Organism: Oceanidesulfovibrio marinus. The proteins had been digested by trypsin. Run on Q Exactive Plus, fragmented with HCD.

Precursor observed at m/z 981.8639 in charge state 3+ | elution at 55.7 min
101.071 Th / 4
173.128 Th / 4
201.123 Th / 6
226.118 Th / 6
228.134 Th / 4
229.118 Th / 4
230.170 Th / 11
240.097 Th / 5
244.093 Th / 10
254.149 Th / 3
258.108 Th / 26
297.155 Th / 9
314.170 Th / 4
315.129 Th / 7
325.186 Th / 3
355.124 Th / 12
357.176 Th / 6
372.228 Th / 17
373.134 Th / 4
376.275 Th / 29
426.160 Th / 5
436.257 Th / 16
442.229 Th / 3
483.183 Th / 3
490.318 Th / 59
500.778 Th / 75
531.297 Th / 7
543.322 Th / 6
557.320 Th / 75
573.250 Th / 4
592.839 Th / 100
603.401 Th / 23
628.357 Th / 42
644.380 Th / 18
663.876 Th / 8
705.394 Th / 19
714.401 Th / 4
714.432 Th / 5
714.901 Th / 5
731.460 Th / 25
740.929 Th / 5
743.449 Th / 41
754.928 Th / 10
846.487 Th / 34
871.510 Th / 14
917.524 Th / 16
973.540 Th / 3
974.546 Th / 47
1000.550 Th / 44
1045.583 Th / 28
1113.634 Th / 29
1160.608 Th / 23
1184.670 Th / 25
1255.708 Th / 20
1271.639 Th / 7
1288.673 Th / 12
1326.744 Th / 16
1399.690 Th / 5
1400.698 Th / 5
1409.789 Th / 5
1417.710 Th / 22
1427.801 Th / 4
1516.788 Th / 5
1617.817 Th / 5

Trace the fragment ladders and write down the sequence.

Precursor: m/z 981.8639; charge: 3+; neutral mass: 2942.570 Da.

With water plus a proton (19.018) as the starting point, the y ladder from the C-terminus reads:
y1 376.275: +357.257 = K(+229.16)
y2 490.318: +114.043 = N
y3 603.401: +113.083 = L/I
y4 731.460: +128.059 = Q
y5 846.487: +115.027 = D
y6 917.524: +71.037 = A
y7 974.546: +57.022 = G
y8 1045.583: +71.037 = A
y9 1160.608: +115.025 = D
y10 1288.673: +128.065 = Q
y11 1417.710: +129.037 = E
y12 1516.788: +99.078 = V
y13 1617.817: +101.029 = T
Mass difference, last y ion to MH+: 1325.76 = a gap that this step does not resolve

Stepping through the b ions from the N-terminus, beginning from a proton (1.007):
b(n) 531.297: +530.290 = a gap that this step does not resolve
b(n) 644.380: +113.083 = L/I
b(n) 743.449: +99.069 = V
b(n) 871.510: +128.061 = Q
b(n) 1000.550: +129.040 = E
b(n) 1113.634: +113.084 = L/I
b(n) 1184.670: +71.036 = A
b(n) 1255.708: +71.038 = A
b(n) 1326.744: +71.036 = A
b(n) 1427.801: +101.057 = T

Putting the steps together: [530.290]LVQELAAATVEQDAGADQLNK(tmt). This is not a full sequence. Read L as L or I.

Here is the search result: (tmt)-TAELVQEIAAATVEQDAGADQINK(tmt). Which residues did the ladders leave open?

530.290 = (tmt)-TAE (calculated 530.290)
Its calculated mass is 2942.560 Da, and the precursor gives 2942.570.

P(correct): 0.99
Identified fragments: 101.071 (imm Q) | 173.128 (int. TV-28) | 201.123 (int. TV) | 228.134 (int. VQ) | 229.118 (int. VE) | 230.170 (intact tag) | 240.097 (int. QE-18) | 244.093 (int. QD) | 258.108 (int. QE) | 314.170 (int. AEL) | 315.129 (int. QDA) | 355.124 (int. EQD-18) | 357.176 (int. VQE) | 373.134 (int. EQD) | 376.275 (y1) | 442.229 (int. QEIA) | 490.318 (y2) | 531.297 (b3) | 603.401 (y3) | 644.380 (b4) | 714.432 (y4-17) | 731.460 (y4) | 743.449 (b5) | 846.487 (y5) | 871.510 (b6) | 917.524 (y6) | 974.546 (y7) | 1000.550 (b7) | 1045.583 (y8) | 1113.634 (b8) | 1160.608 (y9) | 1184.670 (b9) | 1255.708 (b10) | 1288.673 (y10) | 1326.744 (b11) | 1399.690 (y11-18) | 1400.698 (y11-18 isotope) | 1409.789 (b12-18) | 1417.710 (y11) | 1427.801 (b12) | 1516.788 (y12) | 1617.817 (y13)